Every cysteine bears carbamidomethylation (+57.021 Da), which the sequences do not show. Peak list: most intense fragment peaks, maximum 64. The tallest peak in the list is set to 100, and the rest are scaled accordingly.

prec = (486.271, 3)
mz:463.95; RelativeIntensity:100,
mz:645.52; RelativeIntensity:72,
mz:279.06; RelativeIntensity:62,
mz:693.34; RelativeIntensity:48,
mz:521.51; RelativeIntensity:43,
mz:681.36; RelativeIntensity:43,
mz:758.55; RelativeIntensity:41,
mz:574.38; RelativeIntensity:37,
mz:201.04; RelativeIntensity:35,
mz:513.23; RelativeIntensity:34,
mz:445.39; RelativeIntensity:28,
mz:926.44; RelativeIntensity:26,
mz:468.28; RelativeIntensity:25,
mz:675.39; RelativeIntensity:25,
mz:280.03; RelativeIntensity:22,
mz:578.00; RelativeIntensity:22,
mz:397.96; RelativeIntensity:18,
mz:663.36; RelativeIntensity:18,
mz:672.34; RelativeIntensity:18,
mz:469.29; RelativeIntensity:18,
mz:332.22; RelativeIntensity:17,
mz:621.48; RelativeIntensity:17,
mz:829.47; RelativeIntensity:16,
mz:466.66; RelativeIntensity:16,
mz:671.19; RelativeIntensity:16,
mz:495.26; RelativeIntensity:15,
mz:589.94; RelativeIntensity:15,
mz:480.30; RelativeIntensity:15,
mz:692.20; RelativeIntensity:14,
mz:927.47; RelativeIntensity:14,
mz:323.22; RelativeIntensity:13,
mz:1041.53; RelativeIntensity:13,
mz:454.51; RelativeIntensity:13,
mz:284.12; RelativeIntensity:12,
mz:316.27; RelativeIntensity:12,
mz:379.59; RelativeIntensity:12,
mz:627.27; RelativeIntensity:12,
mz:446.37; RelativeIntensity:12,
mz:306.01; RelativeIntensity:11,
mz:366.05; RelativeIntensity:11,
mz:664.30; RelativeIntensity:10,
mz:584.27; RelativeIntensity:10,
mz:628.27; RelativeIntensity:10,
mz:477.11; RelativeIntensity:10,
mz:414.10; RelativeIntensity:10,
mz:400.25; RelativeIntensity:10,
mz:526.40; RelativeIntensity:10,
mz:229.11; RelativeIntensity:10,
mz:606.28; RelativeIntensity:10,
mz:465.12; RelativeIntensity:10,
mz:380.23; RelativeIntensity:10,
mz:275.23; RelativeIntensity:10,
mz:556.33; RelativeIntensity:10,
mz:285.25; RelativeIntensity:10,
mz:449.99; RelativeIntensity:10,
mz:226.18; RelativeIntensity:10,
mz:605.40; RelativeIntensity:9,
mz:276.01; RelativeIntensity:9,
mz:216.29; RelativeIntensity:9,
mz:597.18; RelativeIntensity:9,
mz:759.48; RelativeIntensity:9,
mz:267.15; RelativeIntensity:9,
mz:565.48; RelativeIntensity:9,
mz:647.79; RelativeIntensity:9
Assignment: GGTSLDPALAEIGKK (confidence 0.99)
Theoretical neutral mass: 1455.7933 Da
Matched intensity: 45%
Bond coverage: 11 of 14
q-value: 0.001
Measured neutral mass: 1455.791 Da
Stretches of unproven order: G1-T3
Marked peaks:
ion	m/z
y_9²⁺	463.95
y_6	645.52
y_10²⁺	521.51
b_8-H2O	681.36
y_7	758.55
y_5	574.38
b_6-H2O	513.23
y_4	445.39
y_9	926.44
y_11²⁺	578.00
y_3	332.22
y_12²⁺	621.48
y_8	829.47
y_9 M+1	927.47
y_10	1041.53
y_2	275.23
y_5-H2O	556.33
b_3	216.29
y_7 M+1	759.48

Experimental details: The sample material stems from Caenorhabditis elegans. Young adult worms homogenized in NP-40 lysis buffer, Benzonase-treated; insoluble pellet washed, amyloids recovered in water washes and salted out with 200 mM NaCl; trypsin and chymotrypsin digestion; Orbitrap Fusion Lumos LC-MS/MS. Conditions of this sample: strain: N2; genotype: wild type; material: whole worms; time: young adult; extract: amyloid enrichment (water-recovered, NaCl-precipitated insoluble fraction). Digestion of the proteins employed trypsin. Acquisition: HCD on Orbitrap Fusion Lumos. Low-resolution MS/MS; allow 0.5 m/z on fragment masses.